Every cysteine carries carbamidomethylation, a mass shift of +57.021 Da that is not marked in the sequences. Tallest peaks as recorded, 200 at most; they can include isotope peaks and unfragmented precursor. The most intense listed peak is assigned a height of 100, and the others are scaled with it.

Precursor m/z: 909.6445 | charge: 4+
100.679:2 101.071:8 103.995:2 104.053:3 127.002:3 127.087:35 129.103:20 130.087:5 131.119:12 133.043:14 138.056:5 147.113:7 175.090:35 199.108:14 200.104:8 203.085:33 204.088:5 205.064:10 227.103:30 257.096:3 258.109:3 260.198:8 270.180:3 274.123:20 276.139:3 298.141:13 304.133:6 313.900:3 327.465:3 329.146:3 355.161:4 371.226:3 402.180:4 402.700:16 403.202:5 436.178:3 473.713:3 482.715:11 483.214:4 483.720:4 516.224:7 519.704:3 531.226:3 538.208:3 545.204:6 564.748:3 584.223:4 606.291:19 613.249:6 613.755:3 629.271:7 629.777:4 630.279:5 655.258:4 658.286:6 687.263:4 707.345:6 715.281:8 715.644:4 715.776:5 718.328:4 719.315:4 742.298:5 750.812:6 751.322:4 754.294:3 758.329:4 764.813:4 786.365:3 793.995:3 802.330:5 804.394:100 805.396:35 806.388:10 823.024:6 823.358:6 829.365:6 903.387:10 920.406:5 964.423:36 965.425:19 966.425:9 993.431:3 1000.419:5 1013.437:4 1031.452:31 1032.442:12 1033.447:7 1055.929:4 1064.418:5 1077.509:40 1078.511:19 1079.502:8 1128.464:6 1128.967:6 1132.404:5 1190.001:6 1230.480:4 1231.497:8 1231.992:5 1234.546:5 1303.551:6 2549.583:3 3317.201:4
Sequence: AMAQEKDEQPEAGGCTHASEQM[Oxidation]GVLCPTGCELK, probability 0.99
Modifications: oxidation on M22; Elemental formula: C145H235N43O56S5; Calculated monoisotopic mass: 3634.5466 Da; Precursor mass error: +0.6 ppm; Intensity explained: 72%; Backbone bonds with an ion: 18 of 32; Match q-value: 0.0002; Protein: Fibrinogen beta chain (LOC106578170, A0A1S3NAJ7); Residues: 77-109
Fragment ions: 147.11 = y_1, 260.20 = y_2, 606.29 = y_5, 707.35 = y_6, 804.39 = y_7, 402.70 = y_7++, 964.42 = y_8, 482.72 = y_8++, 1077.51 = y_9, 1190.00 = y_22++, 203.09 = b_2, 274.12 = b_3, 402.18 = b_4, 531.23 = b_5, 903.39 = b_8, 1031.45 = b_9, 516.22 = b_9++, 564.75 = b_10++, 629.27 = b_11++, 1064.42 = b_20++, 1128.46 = b_21++, 1230.48 = b_23++, 129.10 = y_1-H2O, 130.09 = y_1-NH3, 371.23 = y_3-H2O, 473.71 = y_8-H2O++, 1013.44 = b_9-H2O, 1055.93 = b_20-NH3++, 175.09 = a_2, 199.11 = internal-PT, 200.10 = internal-AQ, 205.06 = internal-M[Oxidation]G, 227.10 = internal-PE, 258.11 = internal-QE, 270.18 = internal-GVL, 298.14 = internal-PEA, 304.13 = internal-M[Oxidation]GV, 329.15 = internal-AQE, 355.16 = internal-EQP, 545.20 = internal-PTGCE, 658.29 = internal-PTGCEL, 101.07 = Imm-Q, 104.05 = Imm-M, 133.04 = Imm-C(cam), 204.09 = b_2 M+1, 403.20 = y_7++ M+1, 483.21 = y_8++ M+1, 483.72 = y_8++ M+2, 629.78 = b_11++ M+1, 630.28 = b_11++ M+2, 805.40 = y_7 M+1, 965.43 = y_8 M+1, 966.43 = y_8 M+2, 1078.51 = y_9 M+1, 1128.97 = b_21++ M+1

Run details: Taxonomy: Salmo salar. The sample was digested using trypsin. Setup: Q Exactive, HCD.